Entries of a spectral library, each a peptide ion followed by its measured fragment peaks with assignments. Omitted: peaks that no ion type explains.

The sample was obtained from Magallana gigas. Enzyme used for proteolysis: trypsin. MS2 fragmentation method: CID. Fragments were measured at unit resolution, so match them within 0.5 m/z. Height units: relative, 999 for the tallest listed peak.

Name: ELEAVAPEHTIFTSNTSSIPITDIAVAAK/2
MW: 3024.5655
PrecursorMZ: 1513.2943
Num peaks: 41
572.44 104 y6
710.38 49 b7
788.49 50 y8
976.49 56 b9
998.58 999 y10
999.68 220 y10 iso1
1059.58 41 b10-H2O
1077.62 70 b10
1094.29 68 y21 2+
1111.73 87 y11
1172.58 126 b11-H2O
1190.55 126 b11
1198.61 236 y12
1207.41 564 y23 2+
1242.91 431 y24 2+
1285.65 82 y13
1286.73 47 y13 iso1
1292.09 42 y25 2+
1318.68 41 y26-H2O 2+
1319.58 130 b12-H2O
1327.97 211 y26 2+
1337.62 131 b12
1386.77 103 y14
1392.41 53 y27 2+
1420.56 82 b13-H2O
1438.62 63 b13
1587.79 159 y16
1588.79 58 y16 iso1
1621.77 51 b15-H2O
1639.78 39 b15
1688.88 168 y17
1689.87 63 y17 iso1
1722.71 44 b16-H2O
1740.74 55 b16
1809.82 57 b17-H2O
1835.92 305 y18
1836.89 139 y18 iso1
1896.78 71 b18-H2O
1914.72 50 b18
1948.86 105 y19
1949.95 50 y19 iso1
Confidence: 99%

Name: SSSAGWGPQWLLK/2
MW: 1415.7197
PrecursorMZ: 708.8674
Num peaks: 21
260.25 40 y2
315.19 42 b4-H2O
373.34 40 y3
514.45 41 y8 2+
558.24 147 b6-H2O
559.32 56 y4
576.41 169 b6
578.38 58 y10 2+
613.01 126 y11-H2O 2+
615.36 71 b7-H2O
621.85 126 y11 2+
633.19 61 b7
784.46 227 y6
841.52 999 y7
842.45 105 y7 iso1
858.28 53 b9
1027.65 196 y8
1044.47 51 b10
1084.57 256 y9
1157.53 96 b11
1270.52 146 b12
Confidence: 99%

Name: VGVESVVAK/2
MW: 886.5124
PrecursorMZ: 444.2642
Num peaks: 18
157.05 117 b2
218.16 80 y2
256.12 101 b3
317.34 79 y3
357.19 92 a4 or y7-H2O 2+
366.27 476 y7 2+
385.20 210 b4
416.30 109 y4
454.20 57 b5-H2O
503.41 462 y5
543.43 52 a6
632.42 999 y6
642.42 289 a7
652.38 50 b7-H2O
670.29 75 b7
731.45 617 y7
741.51 62 b8
788.48 790 y8
Confidence: 99%

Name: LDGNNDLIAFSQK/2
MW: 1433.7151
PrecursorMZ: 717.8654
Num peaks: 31
362.30 492 y3
363.36 59 y3 iso1
509.31 334 y4
510.43 62 y4 iso1
580.36 999 y5
581.49 160 y5 iso1
603.85 132 y11 2+
611.32 47 b6-H2O
612.32 109 b6-NH3
629.26 82 b6
661.38 66 y12 2+
676.37 44 y6-NH3
693.46 361 y6
694.52 129 y6 iso1
708.72 557 precursor-H2O 2+
725.33 90 b7-NH3
742.53 57 b7
806.61 229 y7
807.52 53 y7 iso1
837.44 141 b8-H2O
838.35 203 b8-NH3
839.48 51 b8-NH3 iso1
855.48 163 b8
921.53 151 y8
926.38 68 b9
1035.54 94 y9
1055.59 100 b10-H2O
1073.43 184 b10
1074.34 71 b10 iso1
1206.59 76 y11
1207.56 50 y11 iso1
Confidence: 99%